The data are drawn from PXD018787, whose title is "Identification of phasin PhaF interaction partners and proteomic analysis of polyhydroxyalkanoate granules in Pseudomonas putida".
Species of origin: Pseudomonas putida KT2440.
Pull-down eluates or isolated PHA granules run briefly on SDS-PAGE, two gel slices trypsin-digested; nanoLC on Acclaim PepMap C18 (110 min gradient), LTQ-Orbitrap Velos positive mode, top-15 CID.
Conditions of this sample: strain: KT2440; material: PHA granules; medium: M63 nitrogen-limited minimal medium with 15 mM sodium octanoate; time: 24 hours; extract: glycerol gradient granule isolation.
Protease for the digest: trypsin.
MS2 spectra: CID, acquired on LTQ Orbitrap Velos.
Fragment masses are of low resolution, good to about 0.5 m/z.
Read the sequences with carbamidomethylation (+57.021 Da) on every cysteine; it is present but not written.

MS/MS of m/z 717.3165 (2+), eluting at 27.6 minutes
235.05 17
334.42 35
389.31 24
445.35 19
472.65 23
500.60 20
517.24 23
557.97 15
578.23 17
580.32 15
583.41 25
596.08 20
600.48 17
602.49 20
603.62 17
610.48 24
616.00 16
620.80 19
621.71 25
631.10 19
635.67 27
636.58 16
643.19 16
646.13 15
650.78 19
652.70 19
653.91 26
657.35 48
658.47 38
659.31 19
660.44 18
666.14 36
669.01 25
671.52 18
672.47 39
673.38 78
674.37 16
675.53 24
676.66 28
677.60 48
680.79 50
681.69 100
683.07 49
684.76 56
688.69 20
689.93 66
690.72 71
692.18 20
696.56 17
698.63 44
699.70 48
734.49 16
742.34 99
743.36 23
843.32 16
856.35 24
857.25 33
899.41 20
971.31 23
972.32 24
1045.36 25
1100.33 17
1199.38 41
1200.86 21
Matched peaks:
  235.05 b2
  389.31 y3
  517.24 y4
  578.23 b5
  600.48 y10²⁺
  692.18 b6
  742.34 y6
  743.36 y6 M+1
  856.35 y7
  899.41 b8-H2O
  971.31 y8
  1045.36 b9
  1100.33 y9
  1199.38 y10
Call: SM[Oxidation]VEDNPQQVDR
Certainty: 99%
PTMs: oxidation on M2; Chemical formula: C56H92N18O24S; Calculated monoisotopic mass: 1432.6253 Da; Matched intensity: 21%; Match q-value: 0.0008; Species: Pseudomonas putida; Stretches of unproven order: S1-M2, P7-Q8, V10-R12